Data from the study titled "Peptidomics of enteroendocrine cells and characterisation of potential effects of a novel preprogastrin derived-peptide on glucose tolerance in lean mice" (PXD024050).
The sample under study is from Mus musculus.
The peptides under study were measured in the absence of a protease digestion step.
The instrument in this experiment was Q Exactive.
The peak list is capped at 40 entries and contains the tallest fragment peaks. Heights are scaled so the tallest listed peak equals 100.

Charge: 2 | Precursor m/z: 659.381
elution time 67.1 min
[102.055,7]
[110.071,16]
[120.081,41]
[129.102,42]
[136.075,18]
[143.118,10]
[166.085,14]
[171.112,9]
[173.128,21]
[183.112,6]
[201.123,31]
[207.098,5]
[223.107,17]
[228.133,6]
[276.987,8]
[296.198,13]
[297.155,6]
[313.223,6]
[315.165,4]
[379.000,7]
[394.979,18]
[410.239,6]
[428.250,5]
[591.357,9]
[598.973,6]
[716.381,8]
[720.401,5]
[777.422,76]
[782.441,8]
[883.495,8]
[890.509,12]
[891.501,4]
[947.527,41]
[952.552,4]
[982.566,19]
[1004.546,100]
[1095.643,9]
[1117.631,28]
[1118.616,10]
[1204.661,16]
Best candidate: LSLGGLGERVLGF - firm
Modifications: none
Calculated mass: 1316.7452 Da
Share of listed intensity explained: 76%
Backbone bonds with an ion: 12 of 12
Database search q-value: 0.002
Source protein: Potassium-transporting ATPase alpha chain 1 (Atp4a, Q64436)
Residues: 553-565
Protein's organism: Mus musculus
Measured neutral mass: 1316.747 Da
Order not shown by the fragments: none
Ion assignments: y10+ (1004.546); y7+ (777.422); imm. F (120.081); y9+ (947.527); b2+ (201.123); y11+ (1117.631); a2+ (173.128); b10+ (982.566); y2+ (223.107); y12+ (1204.661); y1+ (166.085); b3-H2O+ (296.198); y8+ (890.509); internal-LG-CO (143.118); b11+ (1095.643); y5+ (591.357); internal-LG (171.112); b9+ (883.495); imm. E (102.055); internal-LGG (228.133); b5-H2O+ (410.239); b2-H2O+ (183.112); b5+ (428.250); y6+ (720.401); internal-SLGG (315.165)